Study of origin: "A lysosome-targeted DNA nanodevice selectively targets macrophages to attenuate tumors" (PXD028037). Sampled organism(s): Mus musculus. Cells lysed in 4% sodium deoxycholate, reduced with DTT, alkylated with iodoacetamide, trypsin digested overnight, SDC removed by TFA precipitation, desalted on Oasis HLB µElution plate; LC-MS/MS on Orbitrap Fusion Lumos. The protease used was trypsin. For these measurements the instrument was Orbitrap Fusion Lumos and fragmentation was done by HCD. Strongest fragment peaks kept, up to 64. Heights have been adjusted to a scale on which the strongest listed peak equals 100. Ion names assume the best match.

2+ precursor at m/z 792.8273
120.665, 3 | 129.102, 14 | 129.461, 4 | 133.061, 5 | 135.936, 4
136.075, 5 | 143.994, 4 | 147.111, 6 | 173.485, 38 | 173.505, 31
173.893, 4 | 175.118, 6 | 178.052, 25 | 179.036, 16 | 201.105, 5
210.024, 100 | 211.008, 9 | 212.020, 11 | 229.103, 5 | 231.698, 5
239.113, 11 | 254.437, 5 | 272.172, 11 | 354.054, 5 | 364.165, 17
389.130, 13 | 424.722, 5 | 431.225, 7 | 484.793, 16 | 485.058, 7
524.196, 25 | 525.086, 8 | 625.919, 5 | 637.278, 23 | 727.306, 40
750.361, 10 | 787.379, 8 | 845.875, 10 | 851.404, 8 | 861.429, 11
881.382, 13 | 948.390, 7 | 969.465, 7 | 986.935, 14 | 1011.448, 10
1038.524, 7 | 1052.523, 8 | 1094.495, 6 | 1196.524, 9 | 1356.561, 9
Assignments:
mz,ion
147.111,y1
364.165,y3
524.196,y4
637.278,y5
750.361,y6
851.404,y7
1011.448,y8
1196.524,y10
1356.561,y11
727.306,y12 2+
229.103,b2
389.130,b3
948.390,b8
129.102,y1-H2O
201.105,a2
Best candidate: MPC[+57.0215]GQC[+57.0215]TILC[+57.0215]C[+57.0215]GK
Certainty: 99%
Molecular formula: C61H105N19O20S5 | Calculated monoisotopic mass: 1583.6387 Da | Matched intensity: 32% | Backbone bonds with an ion: 10 of 12 | Protein's organism: Mus musculus | Precursor neutral mass: 1583.640 Da | Stretches of unproven order: G4-Q5, C11-G12